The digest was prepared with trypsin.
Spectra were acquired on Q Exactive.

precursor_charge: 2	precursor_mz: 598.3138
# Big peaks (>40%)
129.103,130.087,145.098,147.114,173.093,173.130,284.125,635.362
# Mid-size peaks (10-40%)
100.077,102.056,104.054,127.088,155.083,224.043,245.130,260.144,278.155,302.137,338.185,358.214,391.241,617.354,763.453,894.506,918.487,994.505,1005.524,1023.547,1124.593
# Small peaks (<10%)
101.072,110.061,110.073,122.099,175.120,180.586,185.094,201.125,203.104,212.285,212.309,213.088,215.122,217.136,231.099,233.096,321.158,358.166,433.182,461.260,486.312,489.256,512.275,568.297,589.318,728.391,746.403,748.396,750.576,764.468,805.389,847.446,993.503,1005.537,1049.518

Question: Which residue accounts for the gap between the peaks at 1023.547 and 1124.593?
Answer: With a residue mass of 101.048, threonine (T) matches the gap of 101.046.

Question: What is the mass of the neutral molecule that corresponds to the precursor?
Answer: (m/z − 1.00728) × 2 = 1194.613 Da.

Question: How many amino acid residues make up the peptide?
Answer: Number of residues: 10.

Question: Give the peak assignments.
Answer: 147.114 (y1); 278.155 (y2); 391.241 (y3); 635.362 (y5); 763.453 (y6); 894.506 (y7); 1023.547 (y8); 512.275 (y8++); 1124.593 (y9); 173.093 (b2); 302.137 (b3); 433.182 (b4); 805.389 (b7); 918.487 (b8); 1049.518 (b9); 129.103 (y1-H2O); 130.087 (y1-NH3); 260.144 (y2-H2O); 1005.524 (y8-H2O); 155.083 (b2-H2O); 284.125 (b3-H2O); 321.158 (b6-NH3++); 145.098 (a2); 589.318 (prec-H2O++); 203.104 (TE-CO internal); 213.088 (TE-H2O internal); 217.136 (PF-CO internal); 231.099 (TE internal); 245.130 (PF internal); 358.214 (PFL internal); 486.312 (KPFL internal); 489.256 (PFLM internal); 102.056 (immonium E); 104.054 (immonium M)

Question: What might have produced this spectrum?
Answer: ATEMKPFLMK
Assignment confidence: almost certain, 99%

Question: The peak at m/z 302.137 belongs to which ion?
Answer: Ion b3 is the peak at m/z 302.137: the first 3 residues (ATE), charge 1+.

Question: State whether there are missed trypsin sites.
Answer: None were missed.